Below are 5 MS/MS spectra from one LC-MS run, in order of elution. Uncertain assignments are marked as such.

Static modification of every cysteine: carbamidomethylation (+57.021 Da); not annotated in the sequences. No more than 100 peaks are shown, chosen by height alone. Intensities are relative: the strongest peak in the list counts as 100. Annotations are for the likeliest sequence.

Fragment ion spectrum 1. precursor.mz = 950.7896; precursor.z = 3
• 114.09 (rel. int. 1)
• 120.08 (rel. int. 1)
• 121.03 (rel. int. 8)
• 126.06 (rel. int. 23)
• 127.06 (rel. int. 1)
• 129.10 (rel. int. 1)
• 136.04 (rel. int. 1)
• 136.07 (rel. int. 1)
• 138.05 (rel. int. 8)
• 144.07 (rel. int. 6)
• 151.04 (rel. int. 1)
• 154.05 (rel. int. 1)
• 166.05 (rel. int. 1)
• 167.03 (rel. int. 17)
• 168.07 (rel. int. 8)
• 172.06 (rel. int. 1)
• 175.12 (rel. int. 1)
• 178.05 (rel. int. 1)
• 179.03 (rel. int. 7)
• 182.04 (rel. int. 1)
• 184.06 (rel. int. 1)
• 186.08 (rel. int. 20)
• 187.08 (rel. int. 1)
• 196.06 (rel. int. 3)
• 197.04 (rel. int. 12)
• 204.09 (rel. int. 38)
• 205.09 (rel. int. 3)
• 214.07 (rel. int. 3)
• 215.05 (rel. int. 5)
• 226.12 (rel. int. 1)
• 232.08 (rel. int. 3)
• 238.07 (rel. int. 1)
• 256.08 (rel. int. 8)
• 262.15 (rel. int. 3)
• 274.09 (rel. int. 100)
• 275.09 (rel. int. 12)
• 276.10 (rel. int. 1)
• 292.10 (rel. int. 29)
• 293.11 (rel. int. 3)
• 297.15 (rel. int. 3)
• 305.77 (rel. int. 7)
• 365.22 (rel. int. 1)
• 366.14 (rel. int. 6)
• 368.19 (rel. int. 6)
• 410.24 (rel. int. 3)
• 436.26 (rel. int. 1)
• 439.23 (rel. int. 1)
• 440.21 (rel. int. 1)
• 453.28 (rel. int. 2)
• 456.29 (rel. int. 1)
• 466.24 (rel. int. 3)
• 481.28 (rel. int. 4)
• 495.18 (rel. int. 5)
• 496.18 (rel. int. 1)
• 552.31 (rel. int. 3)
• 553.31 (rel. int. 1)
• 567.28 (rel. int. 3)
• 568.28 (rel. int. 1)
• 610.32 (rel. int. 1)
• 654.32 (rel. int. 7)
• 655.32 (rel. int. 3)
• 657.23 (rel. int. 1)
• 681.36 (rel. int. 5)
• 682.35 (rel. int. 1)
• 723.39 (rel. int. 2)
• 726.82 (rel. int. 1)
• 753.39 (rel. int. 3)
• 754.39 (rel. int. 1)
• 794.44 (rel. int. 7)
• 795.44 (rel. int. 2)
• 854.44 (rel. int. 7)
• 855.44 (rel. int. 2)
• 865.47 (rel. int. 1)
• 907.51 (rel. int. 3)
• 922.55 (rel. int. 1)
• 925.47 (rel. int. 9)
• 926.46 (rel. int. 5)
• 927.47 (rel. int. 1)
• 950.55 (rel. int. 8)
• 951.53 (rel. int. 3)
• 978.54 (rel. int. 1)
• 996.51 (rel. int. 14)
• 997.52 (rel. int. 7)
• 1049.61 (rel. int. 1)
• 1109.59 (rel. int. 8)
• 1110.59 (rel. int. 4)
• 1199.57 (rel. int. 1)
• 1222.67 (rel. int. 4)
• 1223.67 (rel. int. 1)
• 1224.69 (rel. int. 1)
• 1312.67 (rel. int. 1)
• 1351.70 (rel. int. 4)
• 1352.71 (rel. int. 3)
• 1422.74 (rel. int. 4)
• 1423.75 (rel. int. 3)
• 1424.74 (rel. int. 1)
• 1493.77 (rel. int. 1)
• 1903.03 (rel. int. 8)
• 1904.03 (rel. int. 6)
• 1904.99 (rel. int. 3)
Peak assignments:
Imm-F	120.08
oxonium HexNAc fragment	138.05
oxonium HexNAc fragment	144.07
oxonium HexNAc-2H2O	168.07
oxonium HexNAc-H2O	186.08
oxonium HexNAc-H2O+i	187.08
oxonium HexNAc	204.09
oxonium HexNAc+i	205.09
AGP internal	226.12
y2	262.15
oxonium NeuAc-H2O	274.09
oxonium NeuAc-H2O+i	275.09
oxonium NeuAc-H2O+2i	276.10
oxonium NeuAc	292.10
oxonium NeuAc+i	293.11
AGPA internal	297.15
oxonium HexHexNAc	366.14
y7-18^2	368.19
b5	410.24
PAAAE internal	440.21
a6	453.28
y4	466.24
b6	481.28
b7	552.31
y5	567.28
y6	654.32
y6+i	655.32
oxonium HexHexNAcNeuAc	657.23
b8	681.36
y7	753.39
y7+i	754.39
b9	794.44
b9+i	795.44
y8	854.44
y8+i	855.44
b10	907.51
y9	925.47
b11	978.54
y10	996.51
y10+i	997.52
y11	1109.59
y11+i	1110.59
y12	1222.67
y12+i	1223.67
y13	1351.70
y13+i	1352.71
y14	1422.74
y14+i	1423.75
y14+2i	1424.74
y15	1493.77
Y0	1903.03
Y0+i	1904.03
Best hit: LAGPAAAELLAATVSTGFSR + O-linked sugar of composition HexNAc1Hex1NeuAc2 (+947.323 Da) (site open)
Reliability: 90%
Close rivals: none in contention

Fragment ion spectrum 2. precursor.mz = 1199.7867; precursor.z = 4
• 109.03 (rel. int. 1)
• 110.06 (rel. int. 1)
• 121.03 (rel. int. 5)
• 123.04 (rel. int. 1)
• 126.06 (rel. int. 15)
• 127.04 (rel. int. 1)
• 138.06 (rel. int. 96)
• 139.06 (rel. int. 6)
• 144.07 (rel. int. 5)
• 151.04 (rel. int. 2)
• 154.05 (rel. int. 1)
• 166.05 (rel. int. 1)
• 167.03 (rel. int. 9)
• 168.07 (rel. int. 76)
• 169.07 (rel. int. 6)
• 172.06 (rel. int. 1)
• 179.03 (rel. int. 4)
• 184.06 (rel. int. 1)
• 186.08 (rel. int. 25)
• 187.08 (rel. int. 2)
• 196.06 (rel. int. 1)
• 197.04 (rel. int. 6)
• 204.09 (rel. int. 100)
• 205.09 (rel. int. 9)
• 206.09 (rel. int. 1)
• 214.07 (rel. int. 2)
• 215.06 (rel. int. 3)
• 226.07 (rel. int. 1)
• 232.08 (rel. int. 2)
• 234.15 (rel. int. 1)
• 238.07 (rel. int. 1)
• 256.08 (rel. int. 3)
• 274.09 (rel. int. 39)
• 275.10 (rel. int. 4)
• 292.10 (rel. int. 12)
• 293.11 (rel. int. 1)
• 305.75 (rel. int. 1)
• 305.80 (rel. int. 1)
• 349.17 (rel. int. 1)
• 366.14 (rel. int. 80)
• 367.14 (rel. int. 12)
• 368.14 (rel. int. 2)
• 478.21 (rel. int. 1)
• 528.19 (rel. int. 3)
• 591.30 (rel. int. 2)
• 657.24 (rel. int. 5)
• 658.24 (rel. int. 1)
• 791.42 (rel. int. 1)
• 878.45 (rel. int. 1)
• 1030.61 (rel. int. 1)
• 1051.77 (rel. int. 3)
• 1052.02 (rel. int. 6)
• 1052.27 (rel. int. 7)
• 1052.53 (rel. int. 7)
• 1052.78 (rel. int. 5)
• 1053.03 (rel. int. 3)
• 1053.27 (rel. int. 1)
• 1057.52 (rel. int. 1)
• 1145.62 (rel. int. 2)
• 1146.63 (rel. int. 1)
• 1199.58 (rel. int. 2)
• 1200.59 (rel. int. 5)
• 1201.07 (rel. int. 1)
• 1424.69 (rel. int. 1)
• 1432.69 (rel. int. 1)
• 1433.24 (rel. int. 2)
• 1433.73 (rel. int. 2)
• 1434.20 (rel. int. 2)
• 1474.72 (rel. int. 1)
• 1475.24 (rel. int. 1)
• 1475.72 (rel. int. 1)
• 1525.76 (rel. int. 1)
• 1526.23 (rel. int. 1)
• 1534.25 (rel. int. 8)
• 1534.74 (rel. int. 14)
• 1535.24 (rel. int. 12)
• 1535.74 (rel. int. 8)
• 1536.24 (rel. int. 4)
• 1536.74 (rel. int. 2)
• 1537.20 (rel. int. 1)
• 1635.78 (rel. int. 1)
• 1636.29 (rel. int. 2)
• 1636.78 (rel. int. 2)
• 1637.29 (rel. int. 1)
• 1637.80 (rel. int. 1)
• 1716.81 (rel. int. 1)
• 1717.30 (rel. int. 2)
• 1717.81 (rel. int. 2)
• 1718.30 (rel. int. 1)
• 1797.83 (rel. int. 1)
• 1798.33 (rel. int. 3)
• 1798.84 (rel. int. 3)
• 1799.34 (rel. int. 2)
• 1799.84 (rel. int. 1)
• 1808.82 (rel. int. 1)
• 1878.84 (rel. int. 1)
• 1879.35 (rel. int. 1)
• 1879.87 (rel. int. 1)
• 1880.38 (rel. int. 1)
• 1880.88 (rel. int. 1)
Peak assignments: no ion series assigned
Best hit: no peptide assigned

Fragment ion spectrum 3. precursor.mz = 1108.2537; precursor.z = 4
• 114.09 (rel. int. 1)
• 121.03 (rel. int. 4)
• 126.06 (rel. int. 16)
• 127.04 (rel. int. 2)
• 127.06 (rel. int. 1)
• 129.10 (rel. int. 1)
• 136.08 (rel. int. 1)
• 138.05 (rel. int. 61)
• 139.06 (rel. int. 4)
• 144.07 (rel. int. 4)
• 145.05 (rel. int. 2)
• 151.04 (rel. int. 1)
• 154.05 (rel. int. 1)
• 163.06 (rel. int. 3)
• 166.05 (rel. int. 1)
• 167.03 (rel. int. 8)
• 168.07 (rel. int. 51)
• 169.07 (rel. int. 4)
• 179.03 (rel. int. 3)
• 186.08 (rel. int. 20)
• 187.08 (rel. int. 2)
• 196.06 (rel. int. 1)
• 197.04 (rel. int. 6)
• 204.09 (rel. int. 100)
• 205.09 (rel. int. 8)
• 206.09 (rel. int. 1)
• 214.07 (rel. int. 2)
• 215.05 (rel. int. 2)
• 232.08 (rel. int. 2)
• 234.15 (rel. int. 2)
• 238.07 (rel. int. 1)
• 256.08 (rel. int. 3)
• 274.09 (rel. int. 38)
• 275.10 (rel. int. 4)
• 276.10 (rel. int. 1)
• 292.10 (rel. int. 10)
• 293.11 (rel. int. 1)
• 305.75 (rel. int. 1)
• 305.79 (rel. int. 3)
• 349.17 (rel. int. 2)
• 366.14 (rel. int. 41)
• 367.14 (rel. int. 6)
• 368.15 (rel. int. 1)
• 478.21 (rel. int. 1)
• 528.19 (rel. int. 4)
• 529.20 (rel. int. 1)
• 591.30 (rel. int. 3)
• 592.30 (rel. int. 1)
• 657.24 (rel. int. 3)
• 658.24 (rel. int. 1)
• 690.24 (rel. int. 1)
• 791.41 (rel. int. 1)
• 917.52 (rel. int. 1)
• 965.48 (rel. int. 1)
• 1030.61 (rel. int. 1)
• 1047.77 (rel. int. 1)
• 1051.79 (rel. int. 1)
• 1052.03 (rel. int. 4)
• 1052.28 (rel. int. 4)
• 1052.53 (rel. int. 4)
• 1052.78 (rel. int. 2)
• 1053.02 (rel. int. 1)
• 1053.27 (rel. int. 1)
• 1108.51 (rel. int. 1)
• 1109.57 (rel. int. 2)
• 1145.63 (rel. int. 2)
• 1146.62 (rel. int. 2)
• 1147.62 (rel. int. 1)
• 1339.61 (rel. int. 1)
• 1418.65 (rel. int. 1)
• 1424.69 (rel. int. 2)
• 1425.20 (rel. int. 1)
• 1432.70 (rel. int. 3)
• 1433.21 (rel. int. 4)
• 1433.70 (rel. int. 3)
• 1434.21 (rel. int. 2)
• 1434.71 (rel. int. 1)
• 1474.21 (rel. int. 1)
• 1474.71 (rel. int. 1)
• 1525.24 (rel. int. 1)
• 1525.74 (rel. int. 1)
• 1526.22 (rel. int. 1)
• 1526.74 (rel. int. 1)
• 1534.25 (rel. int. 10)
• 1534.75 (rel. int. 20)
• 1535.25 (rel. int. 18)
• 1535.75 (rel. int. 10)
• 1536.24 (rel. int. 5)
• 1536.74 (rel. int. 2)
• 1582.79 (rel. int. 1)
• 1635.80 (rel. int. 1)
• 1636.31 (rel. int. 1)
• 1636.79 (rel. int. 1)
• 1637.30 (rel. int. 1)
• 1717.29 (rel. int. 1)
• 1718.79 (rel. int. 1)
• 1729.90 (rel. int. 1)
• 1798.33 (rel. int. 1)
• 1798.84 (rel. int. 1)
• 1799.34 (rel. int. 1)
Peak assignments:
y1-18	129.10
oxonium HexNAc fragment	138.05
oxonium HexNAc fragment+i	139.06
oxonium HexNAc fragment	144.07
oxonium HexNAc-2H2O	168.07
oxonium HexNAc-2H2O+i	169.07
oxonium HexNAc-H2O	186.08
oxonium HexNAc-H2O+i	187.08
oxonium HexNAc	204.09
oxonium HexNAc+i	205.09
oxonium HexNAc+2i	206.09
y2	234.15
y3	349.17
oxonium HexHexNAc	366.14
oxonium HexHexNAc+i	367.14
oxonium HexHexNAc+2i	368.15
y4	478.21
oxonium Hex2HexNAc	528.19
oxonium Hex2HexNAc+i	529.20
y5	591.30
y5+i	592.30
b10	1145.63
Y0^2	1432.70
Y0^2+i	1433.21
Y0^2+2i	1433.70
Y0^2+3i	1434.21
Y1^2	1534.25
Y1^2+i	1534.75
Y1^2+2i	1535.25
Y1^2+3i	1535.75
Best hit: SRVYLQGLIDCYLFGNSSTVLEDSK plus an N-glycan near 1566 Da; its composition is open
Reliability: 90%
Close rivals: none in contention

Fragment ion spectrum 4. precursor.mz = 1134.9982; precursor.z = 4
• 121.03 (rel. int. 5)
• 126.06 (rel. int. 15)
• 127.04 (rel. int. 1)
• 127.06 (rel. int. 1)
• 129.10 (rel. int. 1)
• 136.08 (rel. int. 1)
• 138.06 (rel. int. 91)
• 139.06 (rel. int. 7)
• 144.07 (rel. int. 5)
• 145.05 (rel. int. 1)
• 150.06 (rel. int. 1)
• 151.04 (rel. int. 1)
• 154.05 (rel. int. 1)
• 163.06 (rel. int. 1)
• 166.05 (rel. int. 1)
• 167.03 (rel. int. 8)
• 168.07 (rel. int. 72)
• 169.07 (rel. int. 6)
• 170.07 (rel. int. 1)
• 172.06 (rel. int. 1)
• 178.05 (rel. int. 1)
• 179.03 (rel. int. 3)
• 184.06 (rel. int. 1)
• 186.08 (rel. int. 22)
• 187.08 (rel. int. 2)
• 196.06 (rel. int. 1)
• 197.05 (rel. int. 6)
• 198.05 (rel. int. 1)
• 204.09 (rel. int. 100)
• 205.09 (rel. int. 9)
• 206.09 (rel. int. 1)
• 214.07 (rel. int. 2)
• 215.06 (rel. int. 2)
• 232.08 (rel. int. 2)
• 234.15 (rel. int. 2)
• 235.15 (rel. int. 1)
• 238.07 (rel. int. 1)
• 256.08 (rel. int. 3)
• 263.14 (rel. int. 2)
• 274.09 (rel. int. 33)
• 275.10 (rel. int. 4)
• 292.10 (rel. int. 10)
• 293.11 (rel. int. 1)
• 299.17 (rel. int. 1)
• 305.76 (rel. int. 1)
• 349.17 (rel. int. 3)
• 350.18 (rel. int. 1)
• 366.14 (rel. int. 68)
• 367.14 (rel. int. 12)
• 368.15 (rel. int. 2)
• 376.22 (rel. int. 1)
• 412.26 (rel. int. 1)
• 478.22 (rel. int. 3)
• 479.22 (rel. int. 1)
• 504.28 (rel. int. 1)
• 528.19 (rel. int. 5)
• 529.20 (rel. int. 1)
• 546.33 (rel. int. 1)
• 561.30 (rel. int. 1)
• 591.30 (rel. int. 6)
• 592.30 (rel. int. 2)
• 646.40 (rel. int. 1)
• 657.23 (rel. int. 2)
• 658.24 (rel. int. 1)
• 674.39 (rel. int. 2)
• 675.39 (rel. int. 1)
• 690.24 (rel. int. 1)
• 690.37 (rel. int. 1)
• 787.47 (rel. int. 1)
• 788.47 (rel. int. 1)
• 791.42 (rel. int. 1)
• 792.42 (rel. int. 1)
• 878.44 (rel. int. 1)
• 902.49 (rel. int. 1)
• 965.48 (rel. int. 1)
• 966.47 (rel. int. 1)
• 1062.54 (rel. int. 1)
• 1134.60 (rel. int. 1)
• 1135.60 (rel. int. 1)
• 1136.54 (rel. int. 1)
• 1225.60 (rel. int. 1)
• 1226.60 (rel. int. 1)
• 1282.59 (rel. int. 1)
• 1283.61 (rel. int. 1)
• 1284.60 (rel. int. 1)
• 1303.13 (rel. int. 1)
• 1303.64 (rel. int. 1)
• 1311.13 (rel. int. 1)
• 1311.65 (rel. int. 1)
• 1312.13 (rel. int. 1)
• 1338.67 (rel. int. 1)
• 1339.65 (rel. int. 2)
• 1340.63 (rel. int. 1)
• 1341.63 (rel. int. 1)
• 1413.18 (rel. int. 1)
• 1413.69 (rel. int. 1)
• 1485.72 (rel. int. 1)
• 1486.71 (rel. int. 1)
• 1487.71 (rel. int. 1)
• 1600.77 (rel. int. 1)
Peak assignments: no ion series assigned
Best hit: not identified

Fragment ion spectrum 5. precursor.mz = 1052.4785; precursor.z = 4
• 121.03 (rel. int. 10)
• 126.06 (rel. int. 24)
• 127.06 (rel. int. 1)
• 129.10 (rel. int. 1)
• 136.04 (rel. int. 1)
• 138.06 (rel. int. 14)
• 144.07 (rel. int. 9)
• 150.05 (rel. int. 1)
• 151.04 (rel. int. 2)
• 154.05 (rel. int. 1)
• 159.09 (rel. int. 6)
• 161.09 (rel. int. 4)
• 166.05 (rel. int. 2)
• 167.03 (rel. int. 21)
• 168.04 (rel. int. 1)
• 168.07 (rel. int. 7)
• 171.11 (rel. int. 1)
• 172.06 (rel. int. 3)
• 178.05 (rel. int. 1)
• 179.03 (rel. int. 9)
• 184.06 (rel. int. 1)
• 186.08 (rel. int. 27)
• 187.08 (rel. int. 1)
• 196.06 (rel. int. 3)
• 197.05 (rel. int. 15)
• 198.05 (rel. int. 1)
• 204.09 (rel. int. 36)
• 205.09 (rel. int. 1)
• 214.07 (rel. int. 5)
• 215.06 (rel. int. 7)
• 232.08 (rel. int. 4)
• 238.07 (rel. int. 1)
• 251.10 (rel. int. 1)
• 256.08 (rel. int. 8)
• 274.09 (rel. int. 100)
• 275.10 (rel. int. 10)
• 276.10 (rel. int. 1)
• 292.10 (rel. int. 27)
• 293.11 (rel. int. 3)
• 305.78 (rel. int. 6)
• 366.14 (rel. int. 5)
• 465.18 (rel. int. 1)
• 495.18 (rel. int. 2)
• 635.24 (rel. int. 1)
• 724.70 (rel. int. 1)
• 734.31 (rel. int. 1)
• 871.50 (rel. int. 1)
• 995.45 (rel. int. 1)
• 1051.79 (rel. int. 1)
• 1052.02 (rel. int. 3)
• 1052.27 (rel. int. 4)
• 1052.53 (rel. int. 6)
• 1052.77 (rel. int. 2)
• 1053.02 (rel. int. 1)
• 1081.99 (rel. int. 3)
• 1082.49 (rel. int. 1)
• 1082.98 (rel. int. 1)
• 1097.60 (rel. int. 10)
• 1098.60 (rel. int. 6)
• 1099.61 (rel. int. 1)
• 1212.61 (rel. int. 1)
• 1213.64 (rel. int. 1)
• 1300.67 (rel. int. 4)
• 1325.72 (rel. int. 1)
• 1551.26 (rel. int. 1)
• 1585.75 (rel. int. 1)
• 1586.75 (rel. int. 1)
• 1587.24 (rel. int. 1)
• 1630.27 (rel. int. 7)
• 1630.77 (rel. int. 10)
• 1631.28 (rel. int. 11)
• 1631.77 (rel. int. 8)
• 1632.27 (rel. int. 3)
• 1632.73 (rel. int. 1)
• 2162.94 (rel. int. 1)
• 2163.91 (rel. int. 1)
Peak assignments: no ion series assigned
Best hit: no confident match

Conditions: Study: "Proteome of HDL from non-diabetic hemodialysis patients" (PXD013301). Organism(s): Homo sapiens. Recorded for this sample: material: HDL from plasma; clinical group: hemodialysis, non-diabetic. Peptides were generated by digestion with trypsin. Spectrometer: Q Exactive.